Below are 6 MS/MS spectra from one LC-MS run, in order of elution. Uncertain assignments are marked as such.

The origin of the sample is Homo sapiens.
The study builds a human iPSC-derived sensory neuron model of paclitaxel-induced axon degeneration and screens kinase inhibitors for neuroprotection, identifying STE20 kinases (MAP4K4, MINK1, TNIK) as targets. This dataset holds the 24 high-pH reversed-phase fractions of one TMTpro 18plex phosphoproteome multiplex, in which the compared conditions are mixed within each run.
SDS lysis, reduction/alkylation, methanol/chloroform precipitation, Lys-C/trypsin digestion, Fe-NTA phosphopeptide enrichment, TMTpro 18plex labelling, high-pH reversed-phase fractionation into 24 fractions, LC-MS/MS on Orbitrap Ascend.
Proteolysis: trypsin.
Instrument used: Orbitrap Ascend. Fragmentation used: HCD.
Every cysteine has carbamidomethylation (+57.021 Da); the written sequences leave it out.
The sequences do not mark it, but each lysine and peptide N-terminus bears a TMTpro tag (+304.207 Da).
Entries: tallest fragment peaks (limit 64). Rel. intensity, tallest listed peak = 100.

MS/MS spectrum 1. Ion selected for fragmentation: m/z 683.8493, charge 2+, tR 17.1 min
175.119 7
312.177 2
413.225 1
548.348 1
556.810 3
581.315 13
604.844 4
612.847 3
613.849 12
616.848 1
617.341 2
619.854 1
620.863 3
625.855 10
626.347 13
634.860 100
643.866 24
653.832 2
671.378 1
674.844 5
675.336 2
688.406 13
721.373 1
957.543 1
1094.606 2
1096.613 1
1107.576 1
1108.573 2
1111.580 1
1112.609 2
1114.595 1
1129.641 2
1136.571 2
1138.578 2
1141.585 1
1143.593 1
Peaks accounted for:
- 175.119: y1
- 312.177: y2
- 413.225: y3
- 548.348: b2
- 581.315: y5
- 634.860: prec-H3PO4^2
- 674.844: prec-H2O^2
- 675.336: prec-NH3^2
- 688.406: b4-H3PO4
- 721.373: y7-H3PO4
- 957.543: b7-H3PO4
- 1094.606: b8-H3PO4
Best match: SRAS[Phospho]PATHR
ID confidence: 0.99
Competing matches: n/a
Error: +0.1 ppm | Observed mass: 1365.684 Da

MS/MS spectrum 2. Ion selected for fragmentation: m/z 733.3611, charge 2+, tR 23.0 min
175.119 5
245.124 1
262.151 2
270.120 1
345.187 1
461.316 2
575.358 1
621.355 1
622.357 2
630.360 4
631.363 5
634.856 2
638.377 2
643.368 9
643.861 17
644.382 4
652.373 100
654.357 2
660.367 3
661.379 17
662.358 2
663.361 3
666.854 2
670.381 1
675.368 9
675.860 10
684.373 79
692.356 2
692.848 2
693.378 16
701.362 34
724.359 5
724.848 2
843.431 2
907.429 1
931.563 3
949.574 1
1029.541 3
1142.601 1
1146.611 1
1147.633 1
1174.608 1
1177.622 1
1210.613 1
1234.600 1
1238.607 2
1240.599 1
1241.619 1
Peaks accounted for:
- 175.119: y1
- 245.124: y2-NH3
- 262.151: y2
- 345.187: y3-CH4SO
- 461.316: b1
- 575.358: b2
- 644.382: b3-H3PO4
- 660.367: y6-CH4SO
- 684.373: prec-H3PO4^2
- 701.362: prec-CH4SO^2
- 724.359: y6
- 724.848: prec-NH3^2
- 907.429: y8-H3PO4
Best match: RNS[Phospho]TTIM[Oxidation]SR
ID confidence: 0.85
Competing matches: RNS[Phospho]LEGYSR, probability 0.10
Error: -0.3 ppm | Observed mass: 1464.708 Da

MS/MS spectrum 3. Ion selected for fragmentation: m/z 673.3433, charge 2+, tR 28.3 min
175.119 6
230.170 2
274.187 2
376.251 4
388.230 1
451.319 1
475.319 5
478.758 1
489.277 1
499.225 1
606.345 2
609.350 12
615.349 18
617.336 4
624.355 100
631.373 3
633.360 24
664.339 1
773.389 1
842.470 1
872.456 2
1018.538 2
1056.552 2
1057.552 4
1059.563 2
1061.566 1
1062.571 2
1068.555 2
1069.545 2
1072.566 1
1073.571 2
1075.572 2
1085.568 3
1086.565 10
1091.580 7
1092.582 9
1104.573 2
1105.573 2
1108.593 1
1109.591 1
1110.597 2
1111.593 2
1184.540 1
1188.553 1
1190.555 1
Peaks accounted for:
- 175.119: y1
- 274.187: y2
- 376.251: b1
- 388.230: y3
- 475.319: b2
- 489.277: y4
- 617.336: y5
- 624.355: prec-H3PO4^2
- 631.373: b4-H3PO4
- 664.339: prec-H2O^2
- 773.389: y7-H3PO4
- 872.456: y8-H3PO4
Best match: AVSS[Phospho]QTNVR
ID confidence: 0.50
Competing matches: AVS[Phospho]SQTNVR, probability 0.45
Observed mass: 1344.672 Da

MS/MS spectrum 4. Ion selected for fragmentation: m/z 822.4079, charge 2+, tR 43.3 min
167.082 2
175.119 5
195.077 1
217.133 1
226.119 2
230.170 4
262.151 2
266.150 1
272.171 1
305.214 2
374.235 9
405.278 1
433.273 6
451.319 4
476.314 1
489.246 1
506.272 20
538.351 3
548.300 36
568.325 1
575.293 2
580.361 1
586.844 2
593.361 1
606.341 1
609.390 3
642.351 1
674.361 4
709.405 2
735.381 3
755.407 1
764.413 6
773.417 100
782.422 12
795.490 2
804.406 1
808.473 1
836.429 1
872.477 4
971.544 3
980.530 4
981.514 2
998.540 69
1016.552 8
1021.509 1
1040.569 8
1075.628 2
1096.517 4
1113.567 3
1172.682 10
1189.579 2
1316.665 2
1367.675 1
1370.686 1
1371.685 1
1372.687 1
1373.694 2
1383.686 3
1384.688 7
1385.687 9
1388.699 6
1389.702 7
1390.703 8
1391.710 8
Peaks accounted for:
- 175.119: y1
- 226.119: int(PQ)
- 262.151: y2
- 305.214: whole tag
- 405.278: a1
- 433.273: b1
- 489.246: y4-NH3
- 506.272: y4
- 548.300: b2
- 575.293: y5-H3PO4
- 674.361: y6-H3PO4
- 755.407: b4-H2O
- 773.417: b4
- 872.477: b5
- 971.544: b6
- 998.540: y9-H3PO4
- 1040.569: b7-H3PO4
- 1096.517: y9
- 1113.567: y10-H3PO4
Best match: QDPQVVS[Phospho]PFSR
ID confidence: 0.99
Competing matches: n/a
Error: -1.7 ppm | Observed mass: 1642.801 Da

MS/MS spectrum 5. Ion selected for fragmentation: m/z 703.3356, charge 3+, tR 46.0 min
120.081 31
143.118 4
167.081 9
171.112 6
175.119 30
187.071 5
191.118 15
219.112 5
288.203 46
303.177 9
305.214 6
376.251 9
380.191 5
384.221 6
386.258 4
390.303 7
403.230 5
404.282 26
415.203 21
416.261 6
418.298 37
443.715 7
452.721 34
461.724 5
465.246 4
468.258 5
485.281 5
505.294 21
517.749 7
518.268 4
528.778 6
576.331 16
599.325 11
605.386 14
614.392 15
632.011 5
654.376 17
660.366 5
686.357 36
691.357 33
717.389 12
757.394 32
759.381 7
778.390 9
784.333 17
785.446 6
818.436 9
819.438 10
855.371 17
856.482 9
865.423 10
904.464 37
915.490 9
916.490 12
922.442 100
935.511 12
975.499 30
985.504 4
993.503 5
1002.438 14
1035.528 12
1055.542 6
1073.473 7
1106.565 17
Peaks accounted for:
- 120.081: imm(F)
- 143.118: int(GL-CO)
- 171.112: int(GL)
- 175.119: y1
- 187.071: int(AD)
- 191.118: int(AF-CO)
- 219.112: int(AF)
- 303.177: y2
- 305.214: whole tag
- 376.251: b1
- 416.261: y3
- 485.281: y4-H3PO4
- 505.294: b2
- 576.331: b3
- 599.325: y5-H3PO4
- 686.357: y6-H3PO4
- 691.357: b4
- 757.394: y7-H3PO4
- 778.390: b5
- 784.333: y6
- 855.371: y7
- 865.423: b6
- 904.464: y8-H3PO4
- 922.442: b7
- 975.499: y9-H3PO4
- 1002.438: y8
- 1035.528: b8
- 1073.473: y9
- 1106.565: b9
Best match: AEADSSGLAFASNS[Phospho]LQR
ID confidence: 0.99
Competing matches: n/a
Error: -2.7 ppm | Observed mass: 2106.985 Da

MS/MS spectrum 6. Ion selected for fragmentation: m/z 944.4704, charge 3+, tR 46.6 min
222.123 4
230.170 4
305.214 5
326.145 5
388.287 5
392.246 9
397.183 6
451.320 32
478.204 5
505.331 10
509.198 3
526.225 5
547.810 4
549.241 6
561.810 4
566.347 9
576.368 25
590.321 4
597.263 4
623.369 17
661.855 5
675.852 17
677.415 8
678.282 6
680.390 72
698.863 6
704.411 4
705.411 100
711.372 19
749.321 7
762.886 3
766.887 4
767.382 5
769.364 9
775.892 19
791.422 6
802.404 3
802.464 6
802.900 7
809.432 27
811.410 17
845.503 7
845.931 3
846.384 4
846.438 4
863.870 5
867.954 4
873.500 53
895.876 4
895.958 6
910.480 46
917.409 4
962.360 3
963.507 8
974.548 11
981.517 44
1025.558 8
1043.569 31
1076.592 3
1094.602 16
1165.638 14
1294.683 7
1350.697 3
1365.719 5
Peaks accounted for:
- 305.214: whole tag
- 326.145: int(PGGN)
- 392.246: b1
- 397.183: int(PGGNA)
- 451.320: y1
- 505.331: b2
- 526.225: int(PGGNAE)
- 547.810: y8^2
- 566.347: y2
- 576.368: b3
- 623.369: y3
- 677.415: a4
- 680.390: y4
- 705.411: b4
- 791.422: y5-H2O
- 802.464: b5
- 809.432: y5
- 845.503: a6
- 845.931: y15^2
- 846.438: y15^2 isotope
- 873.500: b6
- 910.480: y6
- 963.507: y7-H2O
- 974.548: b7
- 981.517: y7
- 1043.569: b8-H3PO4
- 1076.592: y8-H2O
- 1094.602: y8
- 1165.638: y9
- 1294.683: y10
- 1365.719: y11
Best match: SLAEPATS[Phospho]PGGNAEALATEGGDK
ID confidence: 0.99
Competing matches: n/a
Error: +0.4 ppm | Observed mass: 2830.389 Da